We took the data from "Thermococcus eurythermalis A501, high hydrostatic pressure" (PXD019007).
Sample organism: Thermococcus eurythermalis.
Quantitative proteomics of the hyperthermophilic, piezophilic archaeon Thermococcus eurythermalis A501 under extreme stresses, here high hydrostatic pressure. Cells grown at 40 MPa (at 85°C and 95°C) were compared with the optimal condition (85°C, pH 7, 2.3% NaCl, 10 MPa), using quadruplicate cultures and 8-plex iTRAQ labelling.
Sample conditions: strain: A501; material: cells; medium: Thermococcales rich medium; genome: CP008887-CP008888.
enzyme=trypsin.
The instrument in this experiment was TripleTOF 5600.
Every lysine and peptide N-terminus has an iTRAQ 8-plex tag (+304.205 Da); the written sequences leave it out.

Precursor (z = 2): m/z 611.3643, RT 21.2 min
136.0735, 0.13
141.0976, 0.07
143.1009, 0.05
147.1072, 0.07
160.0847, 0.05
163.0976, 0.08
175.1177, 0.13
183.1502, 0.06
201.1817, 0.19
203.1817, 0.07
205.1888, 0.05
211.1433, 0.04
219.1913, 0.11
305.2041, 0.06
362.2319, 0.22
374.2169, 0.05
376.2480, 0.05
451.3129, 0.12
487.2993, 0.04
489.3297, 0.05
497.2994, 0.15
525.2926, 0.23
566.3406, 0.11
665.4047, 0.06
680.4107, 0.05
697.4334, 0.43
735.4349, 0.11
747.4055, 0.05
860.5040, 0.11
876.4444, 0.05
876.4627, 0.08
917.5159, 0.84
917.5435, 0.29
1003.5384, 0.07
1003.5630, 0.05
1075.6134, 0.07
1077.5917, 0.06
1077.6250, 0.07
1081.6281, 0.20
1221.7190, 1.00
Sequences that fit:
  GYPILAGAR - confident
Mods: only the fixed ones; Error: -3.6 ppm; Intensity explained: 46%; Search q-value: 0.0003; From protein: acetate--CoA ligase (ADP-forming) (TEU_11165, A0A097QWM3); Protein's organism: Thermococcus eurythermalis; Measured neutral mass: 1220.714 Da
Peak assignments:
- 1221.7190: p
- 697.4334: y7
- 525.2926: b2
- 362.2319: b1
- 497.2994: a2
- 175.1177: y1
- 136.0735: immonium Y
- 860.5040: y8
- 735.4349: b4
- 374.2169: y4
- 680.4107: y7-NH3
- 487.2993: y5